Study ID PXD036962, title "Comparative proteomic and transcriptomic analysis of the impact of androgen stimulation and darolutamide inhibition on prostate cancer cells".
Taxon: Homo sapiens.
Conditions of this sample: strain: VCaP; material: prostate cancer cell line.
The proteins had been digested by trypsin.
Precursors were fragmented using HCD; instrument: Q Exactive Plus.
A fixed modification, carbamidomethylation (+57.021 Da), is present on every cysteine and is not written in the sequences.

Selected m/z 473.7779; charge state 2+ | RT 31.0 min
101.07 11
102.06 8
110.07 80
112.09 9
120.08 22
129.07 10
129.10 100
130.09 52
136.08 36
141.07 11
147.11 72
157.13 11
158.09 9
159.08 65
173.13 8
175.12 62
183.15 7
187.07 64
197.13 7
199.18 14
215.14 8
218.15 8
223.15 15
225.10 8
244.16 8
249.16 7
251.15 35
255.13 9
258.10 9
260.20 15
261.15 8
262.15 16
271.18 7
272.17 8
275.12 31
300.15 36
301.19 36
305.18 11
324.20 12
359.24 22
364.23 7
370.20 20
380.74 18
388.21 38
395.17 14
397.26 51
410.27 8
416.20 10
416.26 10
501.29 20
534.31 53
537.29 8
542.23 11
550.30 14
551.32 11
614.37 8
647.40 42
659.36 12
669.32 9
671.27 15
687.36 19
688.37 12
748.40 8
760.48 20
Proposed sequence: DALLHHIK - 0.99
Modified residues: none
Theoretical neutral mass: 945.5396 Da
Share of listed intensity explained: 63%
Backbone bonds with an ion: 7 of 7
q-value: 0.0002
Protein match: Bridge-like lipid transfer protein family member 3B (BLTP3B, A0JNW5)
Residues: 1452-1459
Taxon: Homo sapiens
Peak assignments:
101.07 11 ?
102.06 8 ?
110.07 80 imm. H
112.09 9 ?
120.08 22 ?
129.07 10 ?
129.10 100 y1-H2O
130.09 52 y1-NH3
136.08 36 ?
141.07 11 ?
147.11 72 y1
157.13 11 ?
158.09 9 ?
159.08 65 a2
173.13 8 ?
175.12 62 ?
183.15 7 ?
187.07 64 b2
197.13 7 ?
199.18 14 ?
215.14 8 ?
218.15 8 ?
223.15 15 LH-CO internal
225.10 8 ?
244.16 8 ?
249.16 7 ?
251.15 35 LH internal
255.13 9 ?
258.10 9 ?
260.20 15 y2
261.15 8 ?
262.15 16 ?
271.18 7 ?
272.17 8 ?
275.12 31 HH internal
300.15 36 b3
301.19 36 ?
305.18 11 ?
324.20 12 y5++
359.24 22 ?
364.23 7 LLH internal
370.20 20 ?
380.74 18 y6++
388.21 38 LHH internal
395.17 14 ?
397.26 51 y3
410.27 8 ?
416.20 10 ?
416.26 10 y7++
501.29 20 LLHH internal
534.31 53 y4
537.29 8 ?
542.23 11 ?
550.30 14 b5
551.32 11 ?
614.37 8 ?
647.40 42 y5
659.36 12 a6
669.32 9 ?
671.27 15 ?
687.36 19 b6
688.37 12 ?
748.40 8 ?
760.48 20 y6